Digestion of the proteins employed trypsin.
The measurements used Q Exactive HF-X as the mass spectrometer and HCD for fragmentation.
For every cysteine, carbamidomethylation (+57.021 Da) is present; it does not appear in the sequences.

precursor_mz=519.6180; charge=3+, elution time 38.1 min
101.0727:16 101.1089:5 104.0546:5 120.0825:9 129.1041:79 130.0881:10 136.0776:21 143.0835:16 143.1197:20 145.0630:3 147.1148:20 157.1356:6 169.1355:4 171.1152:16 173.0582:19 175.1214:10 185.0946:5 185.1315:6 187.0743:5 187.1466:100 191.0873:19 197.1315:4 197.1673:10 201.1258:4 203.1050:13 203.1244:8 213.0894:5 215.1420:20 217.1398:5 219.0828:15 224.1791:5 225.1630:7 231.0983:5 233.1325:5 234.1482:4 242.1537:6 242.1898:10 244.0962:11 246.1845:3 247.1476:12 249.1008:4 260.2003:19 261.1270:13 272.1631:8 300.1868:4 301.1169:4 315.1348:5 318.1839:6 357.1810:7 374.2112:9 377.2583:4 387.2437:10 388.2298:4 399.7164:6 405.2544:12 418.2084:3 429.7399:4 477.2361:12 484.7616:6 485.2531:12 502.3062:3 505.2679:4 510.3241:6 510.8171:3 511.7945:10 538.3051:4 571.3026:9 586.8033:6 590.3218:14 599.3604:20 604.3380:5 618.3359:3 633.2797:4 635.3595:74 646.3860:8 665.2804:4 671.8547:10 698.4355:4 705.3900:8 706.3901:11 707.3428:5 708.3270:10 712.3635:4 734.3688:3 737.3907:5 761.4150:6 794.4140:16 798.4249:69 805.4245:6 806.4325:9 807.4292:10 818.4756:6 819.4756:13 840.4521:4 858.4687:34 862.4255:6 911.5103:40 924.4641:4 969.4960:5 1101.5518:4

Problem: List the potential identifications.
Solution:
* TLGLADQPN(deam)EKEIK [0.99]

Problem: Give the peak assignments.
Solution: 147.1148 (y1); 260.2003 (y2); 646.3860 (y5); 761.4150 (y6); 858.4687 (y7); 429.7399 (y7 2+); 1101.5518 (y9); 586.8033 (y10 2+); 671.8547 (y12 2+); 215.1420 (b2); 272.1631 (b3); 129.1041 (y1-H2O); 130.0881 (y1-NH3); 242.1898 (y2-H2O); 840.4521 (y7-H2O); 969.4960 (y8-NH3); 484.7616 (y8-H2O 2+); 485.2531 (y8-NH3 2+); 197.1315 (b2-H2O); 187.1466 (a2); 242.1537 (GLA internal); 315.1348 (ADQ internal); 357.1810 (GLAD internal); 712.3635 (PN(deam)EKEI internal); 101.0727 (Imm-Q); 101.1089 (Imm-K)